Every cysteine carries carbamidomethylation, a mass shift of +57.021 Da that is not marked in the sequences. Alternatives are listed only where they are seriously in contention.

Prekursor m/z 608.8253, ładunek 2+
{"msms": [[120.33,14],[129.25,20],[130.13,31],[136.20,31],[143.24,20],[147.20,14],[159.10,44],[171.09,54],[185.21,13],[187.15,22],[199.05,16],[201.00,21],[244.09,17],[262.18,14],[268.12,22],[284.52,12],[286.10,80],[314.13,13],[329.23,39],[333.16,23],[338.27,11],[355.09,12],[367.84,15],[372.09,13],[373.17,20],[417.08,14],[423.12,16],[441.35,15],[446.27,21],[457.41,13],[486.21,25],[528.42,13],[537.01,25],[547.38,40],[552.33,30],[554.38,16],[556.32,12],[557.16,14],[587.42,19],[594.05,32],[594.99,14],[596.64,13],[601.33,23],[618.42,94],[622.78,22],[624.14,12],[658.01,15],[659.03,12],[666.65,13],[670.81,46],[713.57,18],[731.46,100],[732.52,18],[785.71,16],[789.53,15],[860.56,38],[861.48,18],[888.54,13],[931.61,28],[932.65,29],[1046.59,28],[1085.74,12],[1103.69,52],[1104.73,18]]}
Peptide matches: {"LGDAELATLADK": "99%"}
Mods: none
Elemental formula: C52H89N13O20
Intensity explained: 52%
Cleavages seen: 11 of 11
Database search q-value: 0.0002
Measured neutral mass: 1215.636 Da
Stretches of unproven order: none
Peak labels: 143.24 is a2, 147.20 is y1, 171.09 is b2, 244.09 is y2-H2O, 262.18 is y2, 268.12 is b3-H2O, 286.10 is b3, 329.23 is a4, 333.16 is y3, 446.27 is y4, 486.21 is b5, 547.38 is y5, 552.33 is y11(2+), 601.33 is y6-NH3, 618.42 is y6, 731.46 is y7, 732.52 is y7 M+1, 860.56 is y8, 861.48 is y8 M+1, 931.61 is y9, 1046.59 is y10, 1103.69 is y11, 1104.73 is y11 M+1

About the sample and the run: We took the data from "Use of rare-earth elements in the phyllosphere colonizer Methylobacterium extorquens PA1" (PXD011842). Sample from Methylorubrum extorquens PA1. Conditions of this sample: strain: PA1; material: bacterial cells. The protease used was trypsin. The peptide ions were fragmented by HCD; the mass spectrometer was Orbitrap Fusion. Fragments were measured at unit resolution, so match them within 0.5 m/z.